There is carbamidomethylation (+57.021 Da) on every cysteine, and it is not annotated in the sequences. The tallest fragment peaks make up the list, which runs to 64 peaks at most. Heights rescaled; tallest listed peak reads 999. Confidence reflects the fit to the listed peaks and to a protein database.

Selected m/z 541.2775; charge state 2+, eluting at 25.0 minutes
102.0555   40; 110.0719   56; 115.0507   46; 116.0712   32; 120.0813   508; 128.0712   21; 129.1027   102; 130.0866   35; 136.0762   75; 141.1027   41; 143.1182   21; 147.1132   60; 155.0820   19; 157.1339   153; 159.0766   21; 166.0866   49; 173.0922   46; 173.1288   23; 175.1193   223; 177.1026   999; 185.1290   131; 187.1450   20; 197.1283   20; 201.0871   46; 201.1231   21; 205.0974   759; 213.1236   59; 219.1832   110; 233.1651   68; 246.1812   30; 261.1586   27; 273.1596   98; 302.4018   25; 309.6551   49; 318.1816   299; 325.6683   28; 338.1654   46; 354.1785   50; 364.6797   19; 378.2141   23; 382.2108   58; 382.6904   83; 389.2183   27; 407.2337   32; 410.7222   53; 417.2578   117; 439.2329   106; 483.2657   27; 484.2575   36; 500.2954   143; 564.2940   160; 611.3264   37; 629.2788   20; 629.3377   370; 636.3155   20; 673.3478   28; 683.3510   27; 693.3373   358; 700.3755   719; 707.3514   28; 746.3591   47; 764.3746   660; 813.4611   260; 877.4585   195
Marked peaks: 175.1193: y1 +R, 417.2578: y2 +K[GG], 564.2940: y3 +M[Oxidation], 693.3373: y4 +E, 764.3746: y5 +A, 382.6904: y5++, 877.4585: y6 +L, 439.2329: y6++, 205.0974: b2 +GF, 318.1816: b3 +L, 389.2183: b4 +A, 500.2954: y3-CH4SO, 629.3377: y4-CH4SO, 338.1654: y4-H2O++, 700.3755: y5-CH4SO, 746.3591: y5-H2O, 813.4611: y6-CH4SO, 407.2337: y6-CH4SO++, 177.1026: a2, 157.1339: int LA-CO, 173.0922: int AE-CO, 185.1290: int LA, 201.0871: int AE, 233.1651: int FL-CO, 261.1586: int FL, 102.0555: Imm-E, 120.0813: Imm-F
Rank 1: GFLAEM[Oxidation]K[GG]R [near certain, 99%]
Modifications: oxidation on M6 and a diglycine remnant of ubiquitin on K7
Calculated monoisotopic mass: 1080.5386 Da
Error: +1.7 ppm
Intensity explained: 82%
Cleavages seen: 6 of 7
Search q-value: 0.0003
Order not shown by the fragments: G1-F2

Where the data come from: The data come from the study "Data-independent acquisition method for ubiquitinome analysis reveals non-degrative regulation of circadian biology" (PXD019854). The sample was taken from Homo sapiens. Recorded for this sample: strain: U2OS; material: cells; treatment: MG132 (proteasome inhibitor); dose: 10 µM; time: 4 h; medium: DMEM with 10% fetal bovine serum; extract: diGly (K-ε-GG) antibody enrichment; fraction: pool P2. Proteolysis: trypsin. MS instrument: Q Exactive | fragmentation: HCD.